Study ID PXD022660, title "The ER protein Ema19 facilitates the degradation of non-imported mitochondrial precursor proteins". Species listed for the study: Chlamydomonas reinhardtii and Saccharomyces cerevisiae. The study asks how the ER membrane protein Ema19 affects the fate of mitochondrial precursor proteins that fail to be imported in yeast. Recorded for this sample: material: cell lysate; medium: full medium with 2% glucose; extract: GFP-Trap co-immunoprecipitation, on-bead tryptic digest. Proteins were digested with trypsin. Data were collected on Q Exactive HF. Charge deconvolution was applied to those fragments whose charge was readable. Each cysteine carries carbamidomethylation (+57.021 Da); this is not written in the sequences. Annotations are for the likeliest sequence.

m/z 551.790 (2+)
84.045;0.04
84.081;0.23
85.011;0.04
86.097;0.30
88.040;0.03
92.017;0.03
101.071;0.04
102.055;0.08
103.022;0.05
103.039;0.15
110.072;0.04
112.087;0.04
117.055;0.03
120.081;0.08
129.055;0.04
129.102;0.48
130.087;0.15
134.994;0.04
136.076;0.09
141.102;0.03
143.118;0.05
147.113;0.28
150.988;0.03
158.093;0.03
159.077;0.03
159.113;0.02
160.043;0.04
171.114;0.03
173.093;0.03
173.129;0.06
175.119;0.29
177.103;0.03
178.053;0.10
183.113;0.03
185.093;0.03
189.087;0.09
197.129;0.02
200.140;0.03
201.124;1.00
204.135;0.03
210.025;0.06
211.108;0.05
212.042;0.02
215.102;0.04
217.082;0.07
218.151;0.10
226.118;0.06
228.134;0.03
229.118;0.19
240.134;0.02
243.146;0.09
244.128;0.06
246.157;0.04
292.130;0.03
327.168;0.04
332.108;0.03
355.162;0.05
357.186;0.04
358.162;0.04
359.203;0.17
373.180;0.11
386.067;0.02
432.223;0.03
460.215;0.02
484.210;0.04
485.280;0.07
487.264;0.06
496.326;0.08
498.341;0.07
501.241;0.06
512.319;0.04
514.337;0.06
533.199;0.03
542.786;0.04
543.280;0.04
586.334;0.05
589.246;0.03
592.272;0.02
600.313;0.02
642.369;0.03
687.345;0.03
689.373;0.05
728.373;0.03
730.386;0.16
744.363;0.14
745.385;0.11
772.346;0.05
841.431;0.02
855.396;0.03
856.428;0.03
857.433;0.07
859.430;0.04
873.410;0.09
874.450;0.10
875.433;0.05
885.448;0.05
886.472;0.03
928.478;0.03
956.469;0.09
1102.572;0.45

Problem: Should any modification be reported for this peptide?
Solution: No.

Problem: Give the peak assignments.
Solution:
y(1) +K: 147.113
y(2) +A: 218.151
b(2) +DL: 229.118
b(3) +E: 358.162
b(6) +ERE: 772.346
b(8) +LA: 956.469
y(1)-H2O: 129.102
y(1)-NH3: 130.087
y(2)-H2O: 200.140
y(7)-NH3: 857.433
b(2)-H2O: 211.108
a(1): 88.040
a(2): 201.124
a(8): 928.478
precursor-H2O++: 542.786
precursor-NH3++: 543.280
precursor: 1102.572
imm(E-H2O): 84.045
imm(K-NH3): 84.081
imm(L/I): 86.097
imm(E): 102.055
imm(R-NH3): 112.087

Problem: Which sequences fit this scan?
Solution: {"DLEERELAK": 0.95}

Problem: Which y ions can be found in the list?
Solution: y1 and y2.